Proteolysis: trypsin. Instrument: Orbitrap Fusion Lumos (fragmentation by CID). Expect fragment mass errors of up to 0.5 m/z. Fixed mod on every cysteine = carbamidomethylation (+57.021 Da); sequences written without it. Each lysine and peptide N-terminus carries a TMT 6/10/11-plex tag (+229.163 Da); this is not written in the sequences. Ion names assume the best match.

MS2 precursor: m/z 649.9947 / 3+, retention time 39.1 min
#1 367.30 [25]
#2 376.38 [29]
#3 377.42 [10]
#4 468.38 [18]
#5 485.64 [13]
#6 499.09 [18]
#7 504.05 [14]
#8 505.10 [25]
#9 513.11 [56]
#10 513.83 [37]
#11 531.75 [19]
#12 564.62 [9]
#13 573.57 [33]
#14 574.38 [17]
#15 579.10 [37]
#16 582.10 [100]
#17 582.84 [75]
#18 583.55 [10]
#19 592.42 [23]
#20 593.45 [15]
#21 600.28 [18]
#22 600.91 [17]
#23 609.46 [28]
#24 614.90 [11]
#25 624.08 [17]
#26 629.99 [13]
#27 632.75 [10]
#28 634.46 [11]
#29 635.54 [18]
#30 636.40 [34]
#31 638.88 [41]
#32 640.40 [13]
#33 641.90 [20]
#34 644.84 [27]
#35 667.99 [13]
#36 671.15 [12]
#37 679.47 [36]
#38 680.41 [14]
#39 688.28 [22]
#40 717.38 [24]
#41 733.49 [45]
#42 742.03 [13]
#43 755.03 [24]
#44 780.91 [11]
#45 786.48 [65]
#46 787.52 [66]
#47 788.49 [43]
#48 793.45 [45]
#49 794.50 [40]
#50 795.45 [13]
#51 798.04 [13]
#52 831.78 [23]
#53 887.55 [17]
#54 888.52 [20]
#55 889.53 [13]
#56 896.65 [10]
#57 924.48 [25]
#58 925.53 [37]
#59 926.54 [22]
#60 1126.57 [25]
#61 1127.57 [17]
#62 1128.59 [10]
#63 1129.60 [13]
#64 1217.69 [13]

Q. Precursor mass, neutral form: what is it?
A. The value is 1946.962 Da, the product of (m/z − 1.00728) and 3.

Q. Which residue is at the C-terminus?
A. That is lysine (K).

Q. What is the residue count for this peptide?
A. 13 amino acid residues.

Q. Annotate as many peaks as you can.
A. {"376.38": "y1", "592.42": "y3", "679.47": "y4", "793.45": "y5", "924.48": "y6", "582.10": "y8^2", "786.48": "b5", "887.55": "b6", "513.11": "b7^2", "635.54": "b9^2", "377.42": "y1 M+1", "680.41": "y4 M+1"}

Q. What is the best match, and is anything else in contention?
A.
- CPLADTHMNSSEK [confident]

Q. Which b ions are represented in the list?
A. b5, b6, b7 and b9.

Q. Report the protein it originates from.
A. Leucine-rich repeat-containing protein 42 (LRRC42, Q9Y546), residues 350 to 362.